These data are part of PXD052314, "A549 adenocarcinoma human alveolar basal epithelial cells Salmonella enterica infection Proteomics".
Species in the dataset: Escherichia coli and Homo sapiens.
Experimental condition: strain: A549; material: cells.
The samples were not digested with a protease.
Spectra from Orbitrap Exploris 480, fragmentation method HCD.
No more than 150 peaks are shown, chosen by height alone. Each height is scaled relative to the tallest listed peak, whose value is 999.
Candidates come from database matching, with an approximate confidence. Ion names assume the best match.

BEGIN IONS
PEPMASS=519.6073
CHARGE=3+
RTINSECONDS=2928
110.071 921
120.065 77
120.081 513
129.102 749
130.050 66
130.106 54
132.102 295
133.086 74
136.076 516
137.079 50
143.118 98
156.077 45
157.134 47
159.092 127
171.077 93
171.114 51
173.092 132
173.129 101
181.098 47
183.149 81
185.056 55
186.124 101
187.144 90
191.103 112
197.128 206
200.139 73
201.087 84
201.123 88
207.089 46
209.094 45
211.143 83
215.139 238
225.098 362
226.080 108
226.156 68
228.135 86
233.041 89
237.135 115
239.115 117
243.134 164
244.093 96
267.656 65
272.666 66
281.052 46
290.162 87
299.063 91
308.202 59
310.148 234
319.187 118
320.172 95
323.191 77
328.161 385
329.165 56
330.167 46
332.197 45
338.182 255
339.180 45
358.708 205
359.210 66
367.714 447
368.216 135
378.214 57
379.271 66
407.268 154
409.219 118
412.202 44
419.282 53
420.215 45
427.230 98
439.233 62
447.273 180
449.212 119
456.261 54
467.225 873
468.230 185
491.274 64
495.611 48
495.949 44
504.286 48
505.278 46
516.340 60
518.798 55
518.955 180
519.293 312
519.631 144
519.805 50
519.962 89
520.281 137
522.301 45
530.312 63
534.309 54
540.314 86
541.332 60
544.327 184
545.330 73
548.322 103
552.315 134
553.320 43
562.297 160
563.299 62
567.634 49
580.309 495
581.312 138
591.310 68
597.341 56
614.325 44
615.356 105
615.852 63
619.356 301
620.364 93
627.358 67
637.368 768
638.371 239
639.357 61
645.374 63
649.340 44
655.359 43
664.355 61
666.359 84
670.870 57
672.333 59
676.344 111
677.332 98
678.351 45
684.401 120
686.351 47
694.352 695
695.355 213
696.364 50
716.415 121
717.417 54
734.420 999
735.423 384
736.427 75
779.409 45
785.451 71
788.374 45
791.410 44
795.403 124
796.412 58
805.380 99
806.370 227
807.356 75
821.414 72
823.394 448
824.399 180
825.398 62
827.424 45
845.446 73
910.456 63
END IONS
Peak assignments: y2 +TA (191.103), y3 +H (328.161), y4 +V (427.230), y5 +L (540.314), y6 +P (637.368), y6²⁺ (319.187), y7 +P (734.420), y7²⁺ (367.714), b2 +HS (225.098), b3 +I (338.182), b4 +E (467.225), b5 +L (580.309), b6 +N (694.352), b7 +E (823.394), b7²⁺ (412.202), y2-H2O (173.092), y3-H2O (310.148), y4-H2O (409.219), y5-H2O (522.301), y6-H2O (619.356), y7-H2O (716.415), y7-H2O²⁺ (358.708), y8-H2O (845.446), b2-H2O (207.089), b3-H2O (320.172), b4-H2O (449.212), b5-H2O (562.297), b6-H2O (676.344), b6-NH3 (677.332), b7-H2O (805.380), b7-NH3 (806.370), a4 (439.233), a5 (552.315), a6 (666.359), a7 (795.403), int SI-CO (173.129), int PL-CO (183.149), int LN-CO (200.139), int SI (201.123), int PL (211.143), int IE-CO (215.139), int NE-H2O (226.080), int LN (228.135), int VH (237.135), int HT (239.115), int IE (243.134), int NE (244.093), int SIE (330.167), int PPLV (407.268), int PLVH (447.273), int PPLVH (544.327), int PLVHT (548.322), int PPLVHT (645.374), immonium H (110.071), y3 13C (329.165), y7-H2O²⁺ 13C (359.210), y7²⁺ 13C (368.216), b4 13C (468.230), int PPLVH 13C (545.330), a5 13C (553.320), b5-H2O 13C (563.299), b5 13C (581.312), y6-H2O 13C (620.364), y6 13C (638.371), b6 13C (695.355), b6 13C2 (696.364), y7-H2O 13C (717.417), y7 13C (735.423), y7 13C2 (736.427), a7 13C (796.412), b7 13C (824.399), b7 13C2 (825.398)
Likeliest peptide: HSIELNEPPLVHTA
P(correct): 0.99
PTMs: none
Precursor mass error: +0.4 ppm
Backbone bonds with an ion: 11 of 13
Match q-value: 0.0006
From protein: Proteasome subunit beta type-6 (PSMB6, P28072)
Residues: 100-113
Order taken from the database: H1-S2, T13-A14